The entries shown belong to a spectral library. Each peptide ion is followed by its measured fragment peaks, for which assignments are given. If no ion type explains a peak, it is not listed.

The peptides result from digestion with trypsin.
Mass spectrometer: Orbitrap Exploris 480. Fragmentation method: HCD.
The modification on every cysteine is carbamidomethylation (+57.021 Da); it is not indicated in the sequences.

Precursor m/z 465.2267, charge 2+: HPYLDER
1) 136.075 <4> [immonium Y]
2) 158.092 <2> [y1-NH3]
3) 175.118 <20> [y1]
4) 233.127 <16> [int PY-CO]
5) 235.117 <35> [b2]
6) 261.122 <10> [int PY]
7) 286.148 <1> [y2-H2O]
8) 287.135 <4> [y2-NH3]
9) 304.159 <98> [y2]
10) 374.205 <3> [int PYL]
11) 380.169 <18> [b3-H2O]
12) 396.695 <25> [y6++]
13) 419.184 <6> [y3]
14) 456.219 <53> [parent-H2O++]
15) 489.231 <10> [int PYLD]
16) 515.244 <2> [y4-NH3]
17) 532.269 <19> [y4]
18) 608.279 <28> [b5-H2O]
19) 626.287 <6> [b5]
20) 695.331 <38> [y5]
21) 737.317 <3> [b6-H2O]
22) 755.335 <3> [b6]
23) 774.374 <1> [y6-H2O]
24) 775.358 <4> [y6-NH3]
25) 792.383 <100> [y6]
Assignment confidence: near certain